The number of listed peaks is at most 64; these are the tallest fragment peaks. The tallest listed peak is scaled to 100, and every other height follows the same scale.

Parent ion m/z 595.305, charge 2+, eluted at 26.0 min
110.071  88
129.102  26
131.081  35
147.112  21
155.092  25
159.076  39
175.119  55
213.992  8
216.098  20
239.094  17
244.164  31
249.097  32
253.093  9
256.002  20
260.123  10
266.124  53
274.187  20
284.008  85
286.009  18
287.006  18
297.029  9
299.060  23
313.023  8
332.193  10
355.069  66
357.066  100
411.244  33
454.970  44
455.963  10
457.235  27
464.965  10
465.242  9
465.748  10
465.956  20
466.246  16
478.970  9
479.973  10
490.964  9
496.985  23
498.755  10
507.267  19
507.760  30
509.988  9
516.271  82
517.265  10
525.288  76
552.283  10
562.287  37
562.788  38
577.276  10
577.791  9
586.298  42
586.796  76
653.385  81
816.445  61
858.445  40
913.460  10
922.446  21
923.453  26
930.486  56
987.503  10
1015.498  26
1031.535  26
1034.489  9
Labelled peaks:
  175.119 y1
  274.187 y2
  411.244 y3
  525.288 y4
  653.385 y5
  816.445 y6
  930.486 y7
  465.748 y7++
  1031.535 y8
  516.271 y8++
  159.076 b2
  260.123 b3
  1015.498 b9
  913.460 y7-NH3
  457.235 y7-NH3++
  507.267 y8-H2O++
  507.760 y8-NH3++
  131.081 a2
  987.503 a9
  586.298 p-H2O++
  586.796 p-NH3++
  216.098 internal TN
  110.071 H immonium
Potential peptides:
* SATNYKNHVR, 99%
Molecular formula: C50H80N18O16; Bond coverage: 8 of 9; Observed mass: 1188.595 Da

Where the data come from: The biological material was derived from Homo sapiens. Method used for fragmentation: HCD.